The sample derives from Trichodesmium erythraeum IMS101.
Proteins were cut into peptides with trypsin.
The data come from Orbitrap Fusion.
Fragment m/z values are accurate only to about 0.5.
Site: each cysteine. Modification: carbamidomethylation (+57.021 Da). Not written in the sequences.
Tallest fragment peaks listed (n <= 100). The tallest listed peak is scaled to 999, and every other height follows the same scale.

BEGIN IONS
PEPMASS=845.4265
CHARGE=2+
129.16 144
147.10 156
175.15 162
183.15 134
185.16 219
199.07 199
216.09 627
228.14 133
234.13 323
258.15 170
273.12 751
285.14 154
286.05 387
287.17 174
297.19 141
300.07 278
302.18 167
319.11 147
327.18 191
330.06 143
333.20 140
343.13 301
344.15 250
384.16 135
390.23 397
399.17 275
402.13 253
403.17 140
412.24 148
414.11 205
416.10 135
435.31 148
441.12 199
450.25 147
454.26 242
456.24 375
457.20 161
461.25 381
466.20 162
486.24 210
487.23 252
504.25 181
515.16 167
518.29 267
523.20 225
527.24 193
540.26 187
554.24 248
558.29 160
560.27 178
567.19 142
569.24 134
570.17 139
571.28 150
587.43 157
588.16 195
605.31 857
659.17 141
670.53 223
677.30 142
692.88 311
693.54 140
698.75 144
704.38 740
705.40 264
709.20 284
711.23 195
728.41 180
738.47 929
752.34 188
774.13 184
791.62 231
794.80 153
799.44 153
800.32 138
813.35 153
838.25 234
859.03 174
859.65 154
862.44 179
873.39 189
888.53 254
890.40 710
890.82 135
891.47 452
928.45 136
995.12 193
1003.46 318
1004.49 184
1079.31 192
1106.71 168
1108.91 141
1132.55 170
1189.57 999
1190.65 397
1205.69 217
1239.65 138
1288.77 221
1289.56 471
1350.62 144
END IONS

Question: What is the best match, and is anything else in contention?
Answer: SQGEVGEIWVSGAGVSK, probability 99%

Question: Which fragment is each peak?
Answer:
1189.57 → y12
605.31 → y7
273.12 → b3
704.38 → y8
890.40 → y9
216.09 → b2
390.23 → y4
1190.65 → y12 M+1
461.25 → y5
234.13 → y2
1003.46 → y10
518.29 → y6
705.40 → y8 M+1
402.13 → b4
1288.77 → y13
199.07 → b2-NH3
873.39 → y9-NH3
540.26 → b6-H2O
1004.49 → y10 M+1
1132.55 → y11
558.29 → b6
147.10 → y1
333.20 → y3
384.16 → b4-H2O

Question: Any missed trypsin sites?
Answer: No missed sites.

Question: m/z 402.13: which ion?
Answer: The peak at m/z 402.13 belongs to b4, i.e. the first 4 residues (SQGE), charge 1+.

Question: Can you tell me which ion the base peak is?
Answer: The identity of the m/z 1189.57 peak is y12: the last 12 residues (GEIWVSGAGVSK), charge 1+.